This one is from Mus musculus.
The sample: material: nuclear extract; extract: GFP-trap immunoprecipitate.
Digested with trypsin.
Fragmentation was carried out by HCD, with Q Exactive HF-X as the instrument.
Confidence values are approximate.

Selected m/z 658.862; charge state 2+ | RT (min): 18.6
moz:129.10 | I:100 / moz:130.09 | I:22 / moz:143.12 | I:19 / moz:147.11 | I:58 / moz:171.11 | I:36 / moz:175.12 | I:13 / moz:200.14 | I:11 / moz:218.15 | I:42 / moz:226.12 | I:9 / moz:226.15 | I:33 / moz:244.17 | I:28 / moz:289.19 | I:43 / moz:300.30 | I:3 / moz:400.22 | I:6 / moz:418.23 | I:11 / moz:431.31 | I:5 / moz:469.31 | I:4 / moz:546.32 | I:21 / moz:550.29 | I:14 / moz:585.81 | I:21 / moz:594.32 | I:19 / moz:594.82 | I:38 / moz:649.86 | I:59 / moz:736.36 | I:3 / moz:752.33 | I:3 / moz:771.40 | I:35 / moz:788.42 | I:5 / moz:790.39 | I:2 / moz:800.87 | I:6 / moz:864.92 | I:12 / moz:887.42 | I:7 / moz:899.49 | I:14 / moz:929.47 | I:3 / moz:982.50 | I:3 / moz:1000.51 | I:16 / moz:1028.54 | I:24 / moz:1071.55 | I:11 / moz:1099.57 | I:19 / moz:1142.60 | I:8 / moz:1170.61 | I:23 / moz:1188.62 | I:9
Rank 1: VALSREDKEAAK
Probability: 0.99
Elemental formula: C55H97N17O20 | Matched intensity: 71% | Cleavages seen: 7 of 11 | Protein match: Multiple myeloma tumor-associated protein 2 homolog (Mmtag2, Q99LX5) | Location: 131-142 | Precursor neutral mass: 1315.709 Da | Order taken from the database: V1-A2, L3-R5, E6-D7
Peak annotations: y1-H2O+ (129.10), p-H2O++ (649.86), y1+ (147.11), y3+ (289.19), y2+ (218.15), b2+ (171.11), b7+ (771.40), b9+ (1028.54), b11+ (1170.61), y1-NH3+ (130.09), y5+ (546.32), b11++ (585.81), b10+ (1099.57), a2+ (143.12), b10++ (550.29), b8+ (899.49), y4+ (418.23), y2-H2O+ (200.14), y4-H2O+ (400.22), y8-NH3+ (929.47), y7+ (790.39)